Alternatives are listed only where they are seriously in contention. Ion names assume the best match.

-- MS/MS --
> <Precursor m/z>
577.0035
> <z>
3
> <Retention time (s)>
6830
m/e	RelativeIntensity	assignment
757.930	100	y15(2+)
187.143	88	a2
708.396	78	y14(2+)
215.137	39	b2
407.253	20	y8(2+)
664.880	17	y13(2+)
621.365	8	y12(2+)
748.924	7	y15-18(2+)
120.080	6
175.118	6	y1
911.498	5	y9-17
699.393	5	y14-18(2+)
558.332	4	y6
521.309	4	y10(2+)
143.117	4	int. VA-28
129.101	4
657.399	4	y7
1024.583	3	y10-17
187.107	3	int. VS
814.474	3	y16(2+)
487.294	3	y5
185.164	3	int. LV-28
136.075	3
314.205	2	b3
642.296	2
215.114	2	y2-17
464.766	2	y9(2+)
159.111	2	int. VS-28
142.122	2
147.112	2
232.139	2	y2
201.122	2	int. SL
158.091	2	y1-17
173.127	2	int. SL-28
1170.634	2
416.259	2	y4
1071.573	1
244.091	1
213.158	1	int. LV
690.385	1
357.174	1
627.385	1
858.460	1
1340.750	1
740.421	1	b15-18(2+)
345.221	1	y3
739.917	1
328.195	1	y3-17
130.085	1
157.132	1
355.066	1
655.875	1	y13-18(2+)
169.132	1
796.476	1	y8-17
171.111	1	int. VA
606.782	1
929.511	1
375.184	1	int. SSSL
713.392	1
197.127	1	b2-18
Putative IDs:
- TLVSSSLIDRVAAAIGR 0.99
Monoisotopic mass: 1727.9894 Da; Mass error: -0.4 ppm; Matched intensity: 92%; Backbone bonds with an ion: 15 of 16; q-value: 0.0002; Precursor neutral mass: 1727.989 Da; Order not fixed by the main ion series: S6-L7

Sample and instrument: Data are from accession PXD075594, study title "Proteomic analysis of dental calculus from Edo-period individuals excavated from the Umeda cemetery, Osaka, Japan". Recorded for this sample: organism: Homo sapiens; material: dental calculus (archaeological). Digestion protease: trypsin. Instrument = Q Exactive Plus; fragmentation = HCD.